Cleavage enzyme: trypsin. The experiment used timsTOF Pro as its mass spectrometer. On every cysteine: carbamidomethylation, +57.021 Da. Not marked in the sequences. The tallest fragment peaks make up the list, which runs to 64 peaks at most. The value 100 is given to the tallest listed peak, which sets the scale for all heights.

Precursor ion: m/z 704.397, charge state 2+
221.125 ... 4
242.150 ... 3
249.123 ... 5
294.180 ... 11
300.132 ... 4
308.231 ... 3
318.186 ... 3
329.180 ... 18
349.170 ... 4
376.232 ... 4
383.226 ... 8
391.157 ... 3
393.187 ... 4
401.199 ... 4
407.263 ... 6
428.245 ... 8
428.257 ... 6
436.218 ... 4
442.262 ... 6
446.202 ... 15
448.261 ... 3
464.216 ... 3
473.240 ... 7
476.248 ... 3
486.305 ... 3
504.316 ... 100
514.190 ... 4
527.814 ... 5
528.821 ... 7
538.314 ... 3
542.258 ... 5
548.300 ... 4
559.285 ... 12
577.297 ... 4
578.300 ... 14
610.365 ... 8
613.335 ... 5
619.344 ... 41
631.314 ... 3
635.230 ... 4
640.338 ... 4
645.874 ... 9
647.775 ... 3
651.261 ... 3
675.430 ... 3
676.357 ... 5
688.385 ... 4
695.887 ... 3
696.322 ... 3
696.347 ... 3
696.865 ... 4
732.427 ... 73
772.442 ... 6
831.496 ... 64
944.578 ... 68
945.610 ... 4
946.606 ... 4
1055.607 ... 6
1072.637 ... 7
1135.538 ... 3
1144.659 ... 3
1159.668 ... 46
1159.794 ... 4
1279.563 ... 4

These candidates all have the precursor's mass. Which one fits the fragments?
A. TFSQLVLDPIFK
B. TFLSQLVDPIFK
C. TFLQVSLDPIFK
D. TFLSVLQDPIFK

A, TFSQLVLDPIFK. Matched b and y ion counts: 12 for A, 8 for B, 8 for C and 7 for D.

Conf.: firm
Fragment assignments:
mz,ion
221.125,a2
242.150,int. QL
249.123,b2
294.180,y2
329.180,int. SQL
407.263,y3
436.218,a4
446.202,b4-H2O
464.216,b4
473.240,int. DPIF
476.248,int. FSQL
486.305,y4-H2O
504.316,y4
527.814,y9-H2O++
559.285,b5-H2O
577.297,b5
619.344,y5
695.887,precursor-NH3++
732.427,y6
831.496,y7
944.578,y8
1055.607,y9-NH3
1072.637,y9
1159.668,y10